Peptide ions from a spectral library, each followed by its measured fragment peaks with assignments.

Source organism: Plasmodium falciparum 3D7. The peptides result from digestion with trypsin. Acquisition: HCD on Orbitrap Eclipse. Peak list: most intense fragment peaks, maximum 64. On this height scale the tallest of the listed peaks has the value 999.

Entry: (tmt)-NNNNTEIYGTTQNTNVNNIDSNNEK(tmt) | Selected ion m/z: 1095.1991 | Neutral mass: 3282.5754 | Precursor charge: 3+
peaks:
(110.07,112)
(136.08,230) <immonium Y>
(173.15,52)
(181.06,41)
(181.58,64)
(184.07,46)
(185.09,71)
(186.12,49) <NV-CO internal>
(186.15,53)
(188.16,73)
(198.09,63) <NT-H2O internal>
(212.07,56)
(214.12,90) <NV internal>
(216.10,157) <NT internal>
(221.09,53) <YG internal>
(224.10,64)
(226.08,61)
(229.09,112) <NN internal>
(230.11,75) <TQ internal>
(230.17,999) <whole tag>
(316.22,51) <a1>
(326.15,39) <TQN-H2O internal>
(327.13,49)
(344.16,39) <TQN internal>
(344.21,171) <b1>
(376.28,421) <y1>
(376.68,63)
(385.19,92)
(387.17,41)
(430.26,68) <a2>
(449.71,47)
(458.26,170) <b2>
(473.33,49)
(487.31,47) <y2-H2O>
(505.32,151) <y2>
(544.30,72) <a3>
(572.30,186) <b3>
(619.36,132) <y3>
(658.35,63) <a4>
(669.32,39) <b4-NH3>
(686.34,256) <b4>
(733.40,93) <y4>
(743.37,66)
(759.39,107) <a5>
(769.38,59) <b5-H2O>
(787.39,245) <b5>
(820.44,221) <y5>
(871.41,75)
(872.41,89)
(888.44,231) <a6>
(898.42,68) <b6-H2O>
(899.41,188) <b6-NH3>
(916.43,895) <b6>
(935.46,197) <y6>
(1001.52,89) <a7>
(1012.49,68) <b7-NH3>
(1029.52,308) <b7>
(1048.55,49) <y7>
(1165.59,40)
(1192.58,100) <b8>
(1193.58,113) <b8 iso1>
(1249.60,66) <b9>
(1276.63,44) <y9>
(1277.64,54) <y9 iso1>
Conf.: very high

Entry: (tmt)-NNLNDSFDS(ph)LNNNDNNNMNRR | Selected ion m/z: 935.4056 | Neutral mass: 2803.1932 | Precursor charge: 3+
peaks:
(110.07,102)
(112.09,91) <immonium R-NH3>
(120.08,307) <immonium F>
(155.12,66)
(173.15,82)
(175.12,450) <y1>
(176.16,82)
(181.58,128)
(183.11,97)
(184.07,90)
(186.15,77)
(188.16,97)
(200.14,60) <NL-CO internal>
(207.11,84)
(212.07,148)
(224.14,65)
(228.13,72) <NL internal>
(229.09,144) <NN internal>
(230.08,115) <ND internal>
(230.17,999) <whole tag>
(270.14,256)
(309.08,68)
(314.19,62) <y2-NH3>
(316.22,167) <a1>
(344.21,362) <b1>
(376.28,131)
(394.18,62) <y6-NH3²⁺>
(411.21,64)
(428.24,143) <y3-NH3>
(430.26,184) <a2>
(451.21,88) <y7-NH3²⁺>
(458.26,621) <b2>
(459.72,358) <y7²⁺>
(543.35,191) <a3>
(559.28,112) <y4-NH3>
(571.34,320) <b3>
(673.32,138) <y5-NH3>
(685.38,247) <b4>
(762.33,120)
(770.34,61)
(771.34,65)
(779.85,64)
(783.38,94) <b5-NH3>
(787.36,92) <y6-NH3>
(800.41,600) <b5>
(812.44,75)
(869.44,115) <b6-H2O>
(870.42,84) <b6-NH3>
(871.96,97)
(877.96,95)
(886.97,121)
(887.44,235) <b6>
(895.97,94)
(897.40,62)
(901.40,179) <y7-NH3>
(903.08,90)
(912.55,131)
(918.43,79) <y7>
(954.41,110)
(1006.51,73) <a7>
(1016.43,66) <y8-NH3>
(1034.51,99) <b7>
(1130.48,72) <y9-NH3>
(1149.53,79) <b8>
Conf.: very high

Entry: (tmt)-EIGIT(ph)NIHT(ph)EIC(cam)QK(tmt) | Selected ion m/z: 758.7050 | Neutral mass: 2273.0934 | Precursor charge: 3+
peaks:
(110.07,327) <immonium H>
(173.15,34)
(176.16,33)
(181.58,68)
(186.15,31)
(188.16,59)
(221.10,61)
(230.17,999) <whole tag>
(248.18,37)
(303.22,48)
(313.24,58)
(316.22,33)
(331.22,37) <a1>
(344.21,155)
(359.21,118) <b1>
(376.28,195) <y1>
(386.26,50)
(397.73,78)
(406.25,77)
(420.24,54)
(429.30,46)
(457.30,61)
(472.30,87) <b2>
(487.31,37) <y2-NH3>
(504.33,86) <y2>
(526.32,66)
(529.32,147) <b3>
(545.32,50) <b8-H3PO4²⁺>
(563.80,109) <y7-H3PO4²⁺>
(586.84,136)
(614.41,32) <a4>
(637.36,61)
(642.40,70) <b4>
(646.93,124)
(651.36,71)
(654.38,85)
(655.93,72)
(659.43,31)
(660.92,126)
(664.36,254) <y3>
(669.93,104)
(687.72,42)
(693.39,134)
(699.72,41)
(725.44,82) <b5-H3PO4>
(739.47,31)
(767.46,32)
(777.45,117) <y4>
(811.49,49)
(839.48,290) <b6-H3PO4>
(850.50,74)
(857.49,31)
(888.48,36) <y5-H2O>
(906.49,107) <y5>
(924.57,108)
(935.59,30)
(952.57,188) <b7-H3PO4>
(961.51,31)
(963.58,48)
(980.61,58)
(989.53,192) <y6-H3PO4>
(1007.54,42)
(1017.52,34)
(1126.59,59) <y7-H3PO4>
Conf.: very high

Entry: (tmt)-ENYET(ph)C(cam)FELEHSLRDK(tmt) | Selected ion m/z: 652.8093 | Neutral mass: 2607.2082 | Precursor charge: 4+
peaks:
(110.07,184) <immonium H>
(120.08,365) <immonium F>
(133.04,96) <immonium C(cam)>
(136.08,477) <immonium Y>
(167.08,48)
(181.58,111)
(212.10,85)
(230.17,498) <whole tag>
(244.08,56)
(249.12,46) <FE-CO internal>
(267.11,53) <EH internal>
(277.12,77) <FE internal>
(280.11,51)
(287.15,47)
(296.15,51)
(327.11,78)
(331.22,76) <a1>
(359.21,252) <b1>
(376.28,324) <y1>
(424.21,70)
(424.26,118) <y5²⁺>
(424.71,47)
(433.22,359)
(445.26,132) <a2>
(459.21,150)
(473.26,999) <b2>
(481.72,45)
(484.28,66) <y6-NH3²⁺>
(490.72,306)
(491.30,112) <y2>
(492.79,427) <y6²⁺>
(548.31,52) <y7-H2O²⁺>
(557.31,264) <y7²⁺>
(587.35,54)
(587.68,191)
(593.69,94)
(608.32,451) <a3>
(613.86,519) <y8²⁺>
(630.38,63) <y3-NH3>
(636.32,695) <b3>
(669.37,143) <y9-H2O²⁺>
(678.38,477) <y9²⁺>
(733.90,44)
(737.37,128) <a4>
(751.91,351) <y10²⁺>
(752.41,364) <y10²⁺ iso1>
(765.36,296) <b4>
(823.42,45) <y11-NH3²⁺>
(830.49,105) <y5-NH3>
(831.93,82) <y11²⁺>
(832.43,124) <y11²⁺ iso1>
(847.52,61) <y5>
(848.40,231) <b5-H3PO4>
(873.45,113) <y12-H3PO4²⁺>
(917.42,85)
(980.43,70)
(1008.43,109) <b6-H3PO4>
(1069.58,46)
(1071.59,50)
(1200.63,53)
(1201.63,70)
(1345.69,52)
(1347.70,58)
(1348.70,59)
Conf.: very high

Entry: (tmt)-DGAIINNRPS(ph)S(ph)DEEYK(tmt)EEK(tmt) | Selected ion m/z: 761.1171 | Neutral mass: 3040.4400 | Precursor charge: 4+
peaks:
(173.15,53)
(181.58,142)
(188.16,63)
(230.17,698) <whole tag>
(273.21,48)
(345.20,200) <b1>
(376.28,163) <y1>
(402.22,100) <b2>
(445.26,118) <a3>
(473.26,341) <b3>
(496.31,68) <y4²⁺>
(505.32,139) <y2>
(528.31,118)
(542.31,280) <b8²⁺>
(558.35,112) <a4>
(577.84,116) <y5²⁺>
(586.34,436) <b4>
(625.35,103) <b10-H3PO4²⁺>
(634.36,137) <y3>
(642.37,75) <y6²⁺>
(659.86,75)
(697.88,78) <y7-H2O²⁺>
(699.42,174) <b5>
(706.89,182) <y7²⁺>
(707.63,73)
(707.88,235)
(708.13,166)
(712.13,453)
(712.38,999)
(712.63,909)
(716.63,294)
(716.88,576)
(717.13,518)
(717.37,189)
(721.39,81)
(721.64,69)
(726.38,104)
(736.62,84) <prec-H3PO4⁴⁺>
(736.87,159) <prec-H3PO4⁴⁺ iso1>
(737.12,109) <prec-H3PO4⁴⁺ iso2>
(741.63,48)
(746.88,51)
(764.40,62) <y8²⁺>
(764.90,68) <y8²⁺ iso1>
(798.91,69) <y9-H3PO4²⁺>
(799.41,84) <y9-H3PO4²⁺ iso1>
(813.47,119) <b6>
(830.08,53)
(833.42,59)
(840.78,50)
(847.42,151)
(872.78,46)
(873.12,90)
(881.95,104)
(882.45,145)
(890.95,47)
(891.12,122)
(896.46,72)
(896.79,369)
(902.80,112)
(903.13,232)
(927.51,64) <b7>
(944.54,95)
(1265.62,80)
Conf.: very high